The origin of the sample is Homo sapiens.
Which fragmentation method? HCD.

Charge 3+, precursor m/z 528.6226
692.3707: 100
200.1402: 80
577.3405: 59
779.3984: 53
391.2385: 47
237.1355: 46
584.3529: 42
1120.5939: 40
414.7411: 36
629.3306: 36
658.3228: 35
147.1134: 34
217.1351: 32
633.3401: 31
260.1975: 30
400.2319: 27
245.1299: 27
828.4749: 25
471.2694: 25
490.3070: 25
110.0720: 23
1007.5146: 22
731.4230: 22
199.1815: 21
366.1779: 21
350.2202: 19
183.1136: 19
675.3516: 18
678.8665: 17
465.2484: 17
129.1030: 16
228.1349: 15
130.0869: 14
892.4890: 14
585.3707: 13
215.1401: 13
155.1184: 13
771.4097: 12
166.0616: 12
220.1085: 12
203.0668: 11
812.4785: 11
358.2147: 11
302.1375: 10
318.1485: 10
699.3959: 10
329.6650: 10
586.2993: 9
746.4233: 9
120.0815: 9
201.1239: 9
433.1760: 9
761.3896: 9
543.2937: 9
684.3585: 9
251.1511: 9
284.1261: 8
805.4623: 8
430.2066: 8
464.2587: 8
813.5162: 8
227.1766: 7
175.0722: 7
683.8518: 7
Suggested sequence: NLVHLDLSDSVMLK (prob. 0.99)
Monoisotopic mass: 1582.8389 Da
Matched intensity: 63%
Cleavages seen: 12 of 13
From protein: S-phase kinase-associated protein 2 (SKP2, Q13309)
Precursor neutral mass: 1582.846 Da
Order taken from the database: N1-L2
Explained peaks: 147.1134 [y1] | 260.1975 [y2] | 391.2385 [y3] | 490.3070 [y4] | 779.3984 [y7] | 1120.5939 [y10] | 629.3306 [y11^2+] | 678.8665 [y12^2+] | 228.1349 [b2] | 464.2587 [b4] | 577.3405 [b5] | 692.3707 [b6] | 805.4623 [b7] | 892.4890 [b8] | 1007.5146 [b9] | 129.1030 [y1-18] | 130.0869 [y1-17] | 761.3896 [y7-18] | 675.3516 [b6-17] | 200.1402 [a2] | 175.0722 [int(SD-28)] | 183.1136 [int(LS-18)] | 201.1239 [int(LS)] | 203.0668 [int(SD)] | 237.1355 [int(VH)] | 251.1511 [int(HL)] | 284.1261 [int(DSV-18)] | 302.1375 [int(DSV)] | 318.1485 [int(SVM)] | 350.2202 [int(LVH)] | 366.1779 [int(HLD)] | 433.1760 [int(DSVM)] | 465.2484 [int(VHLD)] | 110.0720 [H immonium]